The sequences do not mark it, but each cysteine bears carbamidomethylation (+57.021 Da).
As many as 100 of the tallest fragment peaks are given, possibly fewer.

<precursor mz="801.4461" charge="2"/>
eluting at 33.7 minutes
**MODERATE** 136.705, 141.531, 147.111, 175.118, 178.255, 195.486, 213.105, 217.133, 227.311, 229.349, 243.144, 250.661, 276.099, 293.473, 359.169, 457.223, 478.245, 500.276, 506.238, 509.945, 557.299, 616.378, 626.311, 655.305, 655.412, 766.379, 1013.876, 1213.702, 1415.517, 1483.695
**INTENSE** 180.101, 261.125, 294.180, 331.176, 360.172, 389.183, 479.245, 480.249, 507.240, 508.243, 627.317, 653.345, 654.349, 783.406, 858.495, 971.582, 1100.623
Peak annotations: 175.118 [y1 +R] | 616.378 [y5] | 858.495 [y7 +EI] | 971.582 [y8 +I] | 1100.623 [y9 +E] | 1213.702 [y10 +L] | 261.125 [b2 +IM[+15.9949]] | 389.183 [b3 +Q]
Top candidate: IM[+15.9949]QLEIEIEAIKR
How sure: high
Also possible: nothing close
Monoisotopic mass: 1600.8858 Da | Protein match: Chaperone protein ClpB (clpB, A5FED1) | Protein's organism: Flavobacterium johnsoniae | Residues the ladder does not order: I1-M2, E7-I8, E9-K12

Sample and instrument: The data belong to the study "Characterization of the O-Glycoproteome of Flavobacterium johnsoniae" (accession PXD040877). The specimen is from Flavobacterium johnsoniae UW101. The enzyme used for digestion was trypsin. The peptides were measured on Orbitrap Fusion Lumos.